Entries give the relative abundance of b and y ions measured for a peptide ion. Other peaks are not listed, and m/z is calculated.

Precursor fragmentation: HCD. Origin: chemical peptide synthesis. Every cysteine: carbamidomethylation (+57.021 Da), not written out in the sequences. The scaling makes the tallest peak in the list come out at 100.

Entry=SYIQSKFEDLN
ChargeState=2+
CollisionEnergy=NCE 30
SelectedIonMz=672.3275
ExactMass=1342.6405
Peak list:
'133.061','83' "y1"
'246.145','16' "y2"
'251.103','100' "b2"
'361.172','2' "y3"
'364.187','20' "b3"
'492.245','11' "b4"
'547.280','2' "y9++"
'549.759','4' "b9++"
'579.277','6' "b5"
'637.283','4' "y5"
'707.372','3' "b6"
'765.378','11' "y6"
'852.410','40' "y7"
'854.441','6' "b7"
'980.468','30' "y8"
'983.483','7' "b8"
'1093.552','16' "y9"
'1098.510','32' "b9"
'1211.594','3' "b10"

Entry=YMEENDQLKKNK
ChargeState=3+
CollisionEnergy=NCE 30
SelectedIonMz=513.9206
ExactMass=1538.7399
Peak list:
'147.113','8' "y1"
'261.156','2' "y2"
'295.111','9' "b2"
'379.748','4' "y6++"
'424.154','2' "b3"
'437.261','2' "y7++"
'494.283','13' "y8++"
'517.346','8' "y4"
'558.804','20' "y9++"
'623.325','100' "y10++"
'630.430','6' "y5"
'688.846','81' "y11++"
'758.488','7' "y6"
'873.515','6' "y7"
'987.558','7' "y8"
'1116.601','3' "y9"
'1245.643','1' "y10"

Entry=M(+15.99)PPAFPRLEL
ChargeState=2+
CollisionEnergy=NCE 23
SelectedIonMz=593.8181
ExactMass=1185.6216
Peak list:
'132.102','2' "y1"
'245.095','16' "b2"
'342.148','3' "b3"
'413.185','5' "b4"
'463.749','1' "b8++"
'471.774','100' "y8++"
'520.300','20' "y9++"
'528.271','11' "b9++"
'530.330','1' "y4"
'560.254','8' "b5"
'627.382','23' "y5"
'774.451','14' "y6"
'845.488','9' "y7"
'926.492','1' "b8"
'942.541','67' "y8"
'1039.594','8' "y9"
'1055.534','1' "b9"

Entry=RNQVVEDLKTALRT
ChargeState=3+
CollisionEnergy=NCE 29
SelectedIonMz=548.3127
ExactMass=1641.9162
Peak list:
'345.219','19' "y6++"
'399.210','6' "b3"
'401.761','50' "y7++"
'459.274','12' "y8++"
'460.288','19' "y4"
'498.278','19' "b4"
'561.336','100' "y5"
'592.325','6' "b10++"
'597.347','12' "b5"
'689.430','25' "y6"
'726.389','12' "b6"
'841.416','81' "b7"
'954.500','31' "b8"

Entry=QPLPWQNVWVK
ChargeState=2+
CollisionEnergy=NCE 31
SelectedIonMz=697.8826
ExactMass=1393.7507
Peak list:
'147.113','38' "y1"
'226.119','6' "b2"
'246.181','25' "y2"
'339.203','19' "b3"
'432.261','25' "y3"
'528.785','100' "y8++"
'585.327','15' "y9++"
'622.335','6' "b5"
'645.372','19' "y5"
'773.430','31' "y6"
'959.510','22' "y7"
'963.505','7' "b8"
'1056.562','57' "y8"
'1169.647','8' "y9"

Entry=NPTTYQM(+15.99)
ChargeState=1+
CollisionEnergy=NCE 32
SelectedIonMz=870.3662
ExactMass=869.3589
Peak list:
'166.053','19' "y1"
'212.103','74' "b2"
'294.112','100' "y2"
'313.151','27' "b3"
'414.198','32' "b4"
'457.175','62' "y3"
'558.223','22' "y4"
'577.262','19' "b5"
'659.271','5' "y5"
'705.320','18' "b6"
'756.323','35' "y6"

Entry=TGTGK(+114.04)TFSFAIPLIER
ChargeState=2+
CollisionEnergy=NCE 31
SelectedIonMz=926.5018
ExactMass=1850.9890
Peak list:
'159.076','1' "b2"
'175.119','7' "y1"
'260.124','2' "b3"
'304.162','9' "y2"
'417.246','4' "y3"
'530.330','2' "y4"
'559.283','19' "b5"
'627.382','100' "y5"
'660.331','10' "b6"
'740.466','15' "y6"
'768.433','3' "y12++"
'796.943','5' "y13++"
'807.400','8' "b7"
'811.504','25' "y7"
'847.467','3' "y14++"
'875.978','2' "y15++"
'894.432','5' "b8"
'958.572','22' "y8"
'1041.500','4' "b9"
'1045.604','42' "y9"
'1112.537','8' "b10"
'1192.672','35' "y10"
'1225.621','15' "b11"
'1293.720','49' "y11"
'1535.858','1' "y12"
'1592.880','2' "y13"

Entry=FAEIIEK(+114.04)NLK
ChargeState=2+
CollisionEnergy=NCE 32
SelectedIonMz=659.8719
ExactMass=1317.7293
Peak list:
'147.113','18' "y1"
'219.113','83' "b2"
'260.197','12' "y2"
'348.155','100' "b3"
'374.240','19' "y3"
'429.756','5' "y6++"
'461.239','22' "b4"
'486.298','4' "y7++"
'550.819','2' "y8++"
'574.324','4' "b5"
'616.378','36' "y4"
'703.366','2' "b6"
'745.420','54' "y5"
'858.504','85' "y6"
'945.504','6' "b7"
'971.588','38' "y7"
'1100.631','18' "y8"
'1171.668','3' "y9"

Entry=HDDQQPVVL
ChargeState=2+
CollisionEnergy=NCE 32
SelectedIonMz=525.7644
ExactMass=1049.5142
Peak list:
'132.102','12' "y1"
'231.170','15' "y2"
'248.593','2' "b4++"
'253.093','4' "b2"
'312.622','20' "b5++"
'361.149','11' "b6++"
'368.120','3' "b3"
'410.683','2' "b7++"
'427.292','2' "y4"
'496.179','12' "b4"
'624.237','100' "b5"
'721.290','2' "b6"
'820.358','26' "b7"
'919.427','5' "b8"

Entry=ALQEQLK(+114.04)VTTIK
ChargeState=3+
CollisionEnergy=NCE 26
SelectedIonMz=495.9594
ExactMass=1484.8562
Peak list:
'147.113','15' "y1"
'185.128','53' "b2"
'260.197','7' "y2"
'313.187','16' "b3"
'361.245','14' "y3"
'402.253','25' "y6++"
'458.795','19' "y7++"
'462.292','40' "y4"
'522.824','7' "y8++"
'561.361','67' "y5"
'570.288','10' "b5"
'587.346','23' "y9++"
'651.375','100' "y10++"
'683.372','11' "b6"
'707.917','32' "y11++"
'803.499','32' "y6"
'916.583','11' "y7"
'1173.684','6' "y9"

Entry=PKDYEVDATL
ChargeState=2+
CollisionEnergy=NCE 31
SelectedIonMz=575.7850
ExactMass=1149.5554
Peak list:
'132.102','56' "y1"
'226.155','18' "b2"
'233.150','100' "y2"
'304.187','4' "y3"
'341.182','10' "b3"
'419.214','2' "y4"
'424.195','26' "b7++"
'459.714','14' "b8++"
'504.245','10' "b4"
'510.238','15' "b9++"
'633.288','23' "b5"
'732.356','39' "b6"
'847.383','29' "b7"
'918.420','78' "b8"
'1019.468','39' "b9"

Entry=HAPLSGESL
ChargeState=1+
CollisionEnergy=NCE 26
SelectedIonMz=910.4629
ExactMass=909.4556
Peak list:
'209.103','8' "b2"
'419.240','7' "b4"
'492.230','4' "y5"
'506.272','5' "b5"
'563.294','2' "b6"
'605.314','1' "y6"
'692.336','12' "b7"
'702.367','100' "y7"
'773.404','13' "y8"
'779.368','6' "b8"